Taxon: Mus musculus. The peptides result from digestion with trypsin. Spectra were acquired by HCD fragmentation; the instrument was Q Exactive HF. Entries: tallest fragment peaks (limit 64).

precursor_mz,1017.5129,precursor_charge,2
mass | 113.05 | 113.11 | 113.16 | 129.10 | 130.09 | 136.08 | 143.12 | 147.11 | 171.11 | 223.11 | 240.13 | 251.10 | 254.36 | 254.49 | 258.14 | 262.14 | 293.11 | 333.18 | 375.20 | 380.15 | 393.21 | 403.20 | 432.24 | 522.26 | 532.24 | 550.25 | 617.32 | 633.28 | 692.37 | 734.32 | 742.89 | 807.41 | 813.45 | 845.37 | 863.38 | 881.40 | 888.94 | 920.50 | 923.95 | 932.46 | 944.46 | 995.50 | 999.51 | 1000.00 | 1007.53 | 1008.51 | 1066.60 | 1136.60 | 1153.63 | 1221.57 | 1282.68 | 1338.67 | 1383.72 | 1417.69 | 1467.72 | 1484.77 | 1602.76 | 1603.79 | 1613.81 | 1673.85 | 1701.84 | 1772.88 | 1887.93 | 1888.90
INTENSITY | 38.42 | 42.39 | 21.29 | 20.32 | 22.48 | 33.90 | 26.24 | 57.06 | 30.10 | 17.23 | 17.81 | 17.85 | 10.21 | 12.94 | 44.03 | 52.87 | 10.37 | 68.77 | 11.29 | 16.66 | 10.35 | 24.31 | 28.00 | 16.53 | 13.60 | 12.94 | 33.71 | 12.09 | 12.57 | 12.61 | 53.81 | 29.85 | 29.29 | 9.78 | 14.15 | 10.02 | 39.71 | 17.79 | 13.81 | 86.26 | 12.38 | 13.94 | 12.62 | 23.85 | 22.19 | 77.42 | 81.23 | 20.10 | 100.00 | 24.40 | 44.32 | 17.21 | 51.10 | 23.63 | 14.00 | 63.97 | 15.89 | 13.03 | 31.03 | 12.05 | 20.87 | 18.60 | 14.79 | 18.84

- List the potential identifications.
  GLSYETTESPRPVGQVADK [0.99]

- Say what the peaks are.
  129.10 y1-H2O | 130.09 y1-NH3 | 136.08 Y immonium | 143.12 a2 | 147.11 y1 | 171.11 b2 | 223.11 SY-CO internal | 240.13 b3-H2O | 251.10 SY internal | 258.14 b3 | 262.14 y2 | 293.11 YE internal | 333.18 y3 | 380.15 SYE internal | 403.20 b4-H2O | 432.24 y4 | 522.26 a5 | 532.24 b5-H2O | 550.25 b5 | 617.32 y6 | 633.28 b6-H2O | 692.37 y13++ | 742.89 y14++ | 807.41 y15++ | 813.45 y8 | 863.38 b8-H2O | 881.40 b8 | 888.94 y16++ | 923.95 y17-NH3++ | 932.46 y17++ | 944.46 b18++ | 1008.51 prec-H2O++ | 1066.60 y10 | 1136.60 y11-NH3 | 1153.63 y11 | 1221.57 b11 | 1282.68 y12 | 1383.72 y13 | 1417.69 b13 | 1484.77 y14 | 1602.76 b15 | 1613.81 y15 | 1673.85 a16 | 1701.84 b16 | 1772.88 b17 | 1887.93 b18

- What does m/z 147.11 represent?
  The ion observed at m/z 147.11 is y1. It represents the last residue (K), charge 1+.

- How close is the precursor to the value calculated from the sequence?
  The error is +2.3 ppm, given a calculated m/z of 1017.5106.

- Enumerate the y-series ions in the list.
  y1, y2, y3, y4, y6, y8, y10, y11, y12, y13, y14, y15, y16 and y17.

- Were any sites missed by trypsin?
  None.